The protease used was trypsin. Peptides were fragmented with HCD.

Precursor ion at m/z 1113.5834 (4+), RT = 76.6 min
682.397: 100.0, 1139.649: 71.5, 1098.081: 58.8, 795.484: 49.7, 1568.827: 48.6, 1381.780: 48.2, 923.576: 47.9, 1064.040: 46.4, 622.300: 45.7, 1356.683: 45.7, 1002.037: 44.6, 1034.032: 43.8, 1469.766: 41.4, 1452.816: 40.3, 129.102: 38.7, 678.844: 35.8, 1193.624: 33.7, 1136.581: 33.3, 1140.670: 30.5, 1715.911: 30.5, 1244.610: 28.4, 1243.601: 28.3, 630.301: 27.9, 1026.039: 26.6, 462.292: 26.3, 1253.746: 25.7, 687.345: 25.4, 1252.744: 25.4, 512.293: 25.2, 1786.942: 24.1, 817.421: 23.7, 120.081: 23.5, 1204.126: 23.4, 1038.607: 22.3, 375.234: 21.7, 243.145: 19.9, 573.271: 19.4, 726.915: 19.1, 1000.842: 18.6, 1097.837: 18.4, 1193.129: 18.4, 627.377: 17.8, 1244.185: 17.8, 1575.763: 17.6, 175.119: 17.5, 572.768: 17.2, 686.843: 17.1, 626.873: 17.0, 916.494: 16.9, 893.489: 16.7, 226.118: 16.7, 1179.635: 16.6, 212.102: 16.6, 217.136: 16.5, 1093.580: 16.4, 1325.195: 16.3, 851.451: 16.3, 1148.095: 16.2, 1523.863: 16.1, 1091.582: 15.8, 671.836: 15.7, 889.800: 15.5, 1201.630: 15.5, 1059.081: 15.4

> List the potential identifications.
{"MLAEDELRDAVLLVFANKQDLPNAM[+15.9949]NAAEITDKLGLHSLR": "99%"}

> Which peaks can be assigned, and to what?
120.081: immonium F
175.119: y1
212.102: PN internal
217.136: a2
243.145: NK internal
375.234: y3
462.292: y8++
512.293: y4
572.768: b10++
573.271: b10++ isotope
622.300: b11++
626.873: y11++
627.377: y11++ isotope
678.844: b12++
682.397: y6
726.915: y13++
795.484: y7
889.800: b24+++
923.576: y8
1002.037: y19-CH4SO++
1034.032: y19++
1038.607: y9
1136.581: b20++
1139.649: y10
1148.095: y21++
1193.129: b21++
1193.624: b21++ isotope
1243.601: b11
1244.610: b11 isotope
1252.744: y11
1253.746: y11 isotope
1325.195: b24-H2O++
1356.683: b12
1381.780: y12
1452.816: y13
1469.766: b13
1523.863: y14
1568.827: b14
1715.911: b15
1786.942: b16

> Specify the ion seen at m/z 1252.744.
It is y11 at m/z 1252.744: the last 11 residues (ITDKLGLHSLR), charge 1+.

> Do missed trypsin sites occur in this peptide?
Yes, 3: after R8, K18 and K33.